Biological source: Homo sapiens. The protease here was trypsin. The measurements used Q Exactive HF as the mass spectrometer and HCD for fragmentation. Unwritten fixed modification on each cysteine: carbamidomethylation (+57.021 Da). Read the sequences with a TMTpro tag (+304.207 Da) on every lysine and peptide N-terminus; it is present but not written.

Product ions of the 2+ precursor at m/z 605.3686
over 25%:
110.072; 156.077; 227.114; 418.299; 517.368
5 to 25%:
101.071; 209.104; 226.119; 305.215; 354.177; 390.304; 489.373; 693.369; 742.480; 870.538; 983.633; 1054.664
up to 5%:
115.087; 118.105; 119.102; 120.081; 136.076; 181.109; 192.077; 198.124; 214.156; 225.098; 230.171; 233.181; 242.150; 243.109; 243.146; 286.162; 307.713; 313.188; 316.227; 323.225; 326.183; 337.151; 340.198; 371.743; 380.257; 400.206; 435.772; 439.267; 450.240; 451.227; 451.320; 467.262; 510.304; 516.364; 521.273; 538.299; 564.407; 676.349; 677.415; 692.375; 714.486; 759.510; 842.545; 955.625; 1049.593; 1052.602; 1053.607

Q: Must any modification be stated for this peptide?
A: None.

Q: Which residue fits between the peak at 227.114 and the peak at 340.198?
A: The gap amounts to 113.084; the matching residue is leucine or isoleucine (L/I) at residue mass 113.084.

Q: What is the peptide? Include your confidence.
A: LVPQQLAH (0.99)

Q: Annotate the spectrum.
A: b2 at 517.368, y1 at 156.077, imm(H) at 110.072, b1 at 418.299, y2 at 227.114, internal PQQ at 354.177, b4 at 742.480, y4-NH3²⁺ at 226.119, b5 at 870.538, y6 at 693.369, imm(Q) at 101.071, y2-H2O at 209.104, intact tag at 305.215, b7 at 1054.664, a1 at 390.304, a2 at 489.373, y3 at 340.198, internal PQQL at 467.262, internal PQQLA at 538.299, a5 at 842.545, a4 at 714.486, y4-NH3 at 451.227, internal QL at 242.150, internal QL-CO at 214.156, internal QLA at 313.188, y6-NH3 at 676.349